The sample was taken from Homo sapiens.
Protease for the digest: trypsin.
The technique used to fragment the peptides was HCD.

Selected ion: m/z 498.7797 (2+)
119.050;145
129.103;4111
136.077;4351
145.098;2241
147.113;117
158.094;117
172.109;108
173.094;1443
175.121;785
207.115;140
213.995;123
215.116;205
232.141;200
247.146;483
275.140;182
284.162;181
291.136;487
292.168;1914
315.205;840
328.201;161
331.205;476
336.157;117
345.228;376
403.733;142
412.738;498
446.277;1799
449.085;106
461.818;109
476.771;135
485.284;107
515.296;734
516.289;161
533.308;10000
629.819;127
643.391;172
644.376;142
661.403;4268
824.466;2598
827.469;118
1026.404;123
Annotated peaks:
ion	m/z
y1	175.121
y2	232.141
y3	345.228
y4	446.277
y5	533.308
y6	661.403
y6++	331.205
y7	824.466
y7++	412.738
b2	173.094
b3	336.157
y1-NH3	158.094
y2-NH3	215.116
y3-NH3	328.201
y5-H2O	515.296
y5-NH3	516.289
y6-H2O	643.391
y6-NH3	644.376
y7-H2O++	403.733
a2	145.098
YK internal	292.168
Y immonium	136.077
Best hit: TAYKSTIGR 0.99
Modified residues: none
Monoisotopic mass: 995.5400 Da
Precursor mass error: +4.9 ppm
Bond coverage: 7 of 8
Taxon: Homo sapiens
Precursor neutral mass: 995.545 Da